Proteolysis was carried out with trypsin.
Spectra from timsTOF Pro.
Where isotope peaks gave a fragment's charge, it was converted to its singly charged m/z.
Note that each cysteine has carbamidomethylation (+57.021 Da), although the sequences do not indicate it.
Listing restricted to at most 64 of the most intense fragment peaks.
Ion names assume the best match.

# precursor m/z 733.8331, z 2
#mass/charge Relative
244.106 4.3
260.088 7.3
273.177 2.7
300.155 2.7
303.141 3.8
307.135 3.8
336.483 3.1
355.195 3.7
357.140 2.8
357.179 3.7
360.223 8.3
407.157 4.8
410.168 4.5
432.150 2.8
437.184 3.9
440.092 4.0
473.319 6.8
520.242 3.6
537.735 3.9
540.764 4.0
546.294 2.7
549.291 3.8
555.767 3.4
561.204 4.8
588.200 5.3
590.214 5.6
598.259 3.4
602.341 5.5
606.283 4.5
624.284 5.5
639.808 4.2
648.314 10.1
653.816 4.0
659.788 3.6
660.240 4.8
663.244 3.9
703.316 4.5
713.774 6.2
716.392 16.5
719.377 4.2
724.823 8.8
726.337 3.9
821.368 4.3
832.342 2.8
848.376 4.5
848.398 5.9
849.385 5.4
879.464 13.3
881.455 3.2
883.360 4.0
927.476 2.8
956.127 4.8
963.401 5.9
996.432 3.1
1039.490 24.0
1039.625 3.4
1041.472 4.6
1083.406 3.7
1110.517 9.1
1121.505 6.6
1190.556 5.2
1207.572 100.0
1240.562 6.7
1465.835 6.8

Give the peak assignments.
b3: 260.088
b4: 357.140
y3: 360.223
int(YNE): 407.157
b5-H2O: 410.168
y8++: 520.242
y9++: 555.767
b6: 588.200
y5: 602.341
y6: 716.392
p-H2O++: 724.823
y7: 879.464
y8: 1039.490
y9: 1110.517
y10-NH3: 1190.556
y10: 1207.572

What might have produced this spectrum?
DGSPACYNELNVK
ID confidence: 0.99

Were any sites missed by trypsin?
The peptide contains none.

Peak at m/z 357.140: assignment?
The ion observed at m/z 357.140 is b4. It represents the first 4 residues (DGSP), charge 1+.

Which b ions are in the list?
b3, b4 and b6.